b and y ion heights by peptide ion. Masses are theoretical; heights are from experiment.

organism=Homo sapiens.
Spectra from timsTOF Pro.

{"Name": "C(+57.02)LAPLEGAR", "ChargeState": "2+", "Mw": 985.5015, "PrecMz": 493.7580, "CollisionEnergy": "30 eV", "x": [274.12,303.18,345.16,432.22,442.21,545.30,642.36,713.39,826.48], "int": [18,11,16,14,12,41,100,49,17], "ion": ["b2","y3","b3","y4","b4","y5","y6","y7","y8"]}

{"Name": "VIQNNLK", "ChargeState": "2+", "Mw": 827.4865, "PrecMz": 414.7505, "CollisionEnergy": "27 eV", "x": [260.20,374.24,455.26,488.28,616.34,682.39,729.43], "int": [72,49,77,95,82,57,100], "ion": ["y2","y3","b4","y4","y5","b6","y6"]}

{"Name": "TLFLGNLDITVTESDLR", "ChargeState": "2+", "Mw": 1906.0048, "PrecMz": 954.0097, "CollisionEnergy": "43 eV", "x": [362.21,403.23,475.29,490.26,619.30,646.36,720.35,759.44,819.42,874.47,920.47,987.55,1033.55,1088.60,1148.58,1261.66,1288.71,1375.71,1417.76,1432.73,1545.81], "int": [57,100,44,31,66,12,53,54,48,29,80,64,33,30,37,38,71,72,35,11,41], "ion": ["b3","y3","b4","y4","y5","b6","y6","b7","y7","b8","y8","b9","y9","b10","y10","y11","b12","y12","b13","y13","y14"]}

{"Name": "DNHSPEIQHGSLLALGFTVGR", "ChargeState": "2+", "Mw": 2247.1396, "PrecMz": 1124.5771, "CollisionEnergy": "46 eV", "x": [367.14,454.17,579.32,680.26,749.43,793.35,1046.64,1058.46], "int": [67,55,100,92,43,55,37,21], "ion": ["b3","b4","y5","b6","y7","b7","y10","b9"]}

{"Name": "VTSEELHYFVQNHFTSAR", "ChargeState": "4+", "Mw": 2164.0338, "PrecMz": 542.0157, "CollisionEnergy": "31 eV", "x": [359.69,417.20,434.24,581.30,603.80,685.34,718.36,753.87,796.38,810.41,832.41,874.93,959.45,960.45,960.46,1059.53,1106.52,1206.60,1369.66], "int": [56,59,43,54,70,100,52,75,57,56,67,41,52,25,40,36,43,26,54], "ion": ["y6^2","b4","y4","y5","y10^2","y11^2","y6","y12^2","b7","y13^2","y7","y14^2","b8","b16^2","y8","y9","b9","y10","y11"]}